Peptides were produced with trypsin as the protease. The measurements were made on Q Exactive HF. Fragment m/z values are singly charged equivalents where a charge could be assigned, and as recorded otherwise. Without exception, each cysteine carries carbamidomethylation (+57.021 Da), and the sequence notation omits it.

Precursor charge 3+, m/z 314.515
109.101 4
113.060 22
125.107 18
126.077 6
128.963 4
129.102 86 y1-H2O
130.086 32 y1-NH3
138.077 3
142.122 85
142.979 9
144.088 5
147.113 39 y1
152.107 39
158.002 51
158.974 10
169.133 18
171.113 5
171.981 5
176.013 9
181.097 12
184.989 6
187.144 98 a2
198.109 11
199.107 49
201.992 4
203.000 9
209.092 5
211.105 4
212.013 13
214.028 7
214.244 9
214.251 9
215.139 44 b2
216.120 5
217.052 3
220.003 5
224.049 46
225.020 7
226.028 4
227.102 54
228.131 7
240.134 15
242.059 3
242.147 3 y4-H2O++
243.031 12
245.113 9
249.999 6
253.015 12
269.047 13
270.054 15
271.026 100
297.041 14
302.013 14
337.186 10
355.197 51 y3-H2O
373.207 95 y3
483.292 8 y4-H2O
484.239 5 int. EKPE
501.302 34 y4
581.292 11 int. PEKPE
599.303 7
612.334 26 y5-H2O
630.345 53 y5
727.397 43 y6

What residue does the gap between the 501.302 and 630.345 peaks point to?
With a residue mass of 129.043, glutamate (E) matches the gap of 129.043.

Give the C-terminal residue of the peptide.
It is lysine (K).

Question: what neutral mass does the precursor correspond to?
It comes to 940.523 Da, via (m/z − 1.00728) × 3.

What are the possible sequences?
- LTPEKPEK (0.99)

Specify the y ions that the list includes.
y1, y3, y4, y5 and y6.

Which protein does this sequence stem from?
Small ribosomal subunit protein bS6 (rpsF, P73636), residues 95 to 102.

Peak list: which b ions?
b2.